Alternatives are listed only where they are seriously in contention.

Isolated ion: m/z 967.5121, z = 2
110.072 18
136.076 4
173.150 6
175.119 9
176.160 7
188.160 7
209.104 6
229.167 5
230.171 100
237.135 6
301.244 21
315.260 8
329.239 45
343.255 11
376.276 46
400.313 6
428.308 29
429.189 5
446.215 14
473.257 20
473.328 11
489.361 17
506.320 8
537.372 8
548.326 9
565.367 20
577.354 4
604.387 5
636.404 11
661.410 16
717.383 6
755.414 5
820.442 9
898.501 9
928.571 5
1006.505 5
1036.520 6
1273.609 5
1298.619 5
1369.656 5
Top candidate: [TMT6plex]-VVHAFDMEDLGDK[TMT6plex]
Estimated confidence: high
Elemental formula: C80[13C]8H138N18[15N]2O26S; Mass error: +3.9 ppm; Matched intensity: 68%; Taxon: Mus musculus; Order taken from the database: F5-D6, M7-D9, G11-D12
Marked peaks: immonium H = 110.072; HA internal = 209.104; intact tag = 230.171; VH internal = 237.135; a1 = 301.244; b1 = 329.239; y1 = 376.276; a2 = 400.313; b2 = 428.308; a3 = 537.372; y3 = 548.326; b3 = 565.367; b4 = 636.404; y4 = 661.410; b6 = 898.501; y7 = 1036.520; b9 = 1273.609; y9 = 1298.619; y10 = 1369.656

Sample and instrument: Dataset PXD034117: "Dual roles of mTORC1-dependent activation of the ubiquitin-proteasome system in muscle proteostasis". The sample under study is from Mus musculus. The sample: material: skeletal muscle. Cleavage enzyme: trypsin. Data were collected on Q Exactive HF.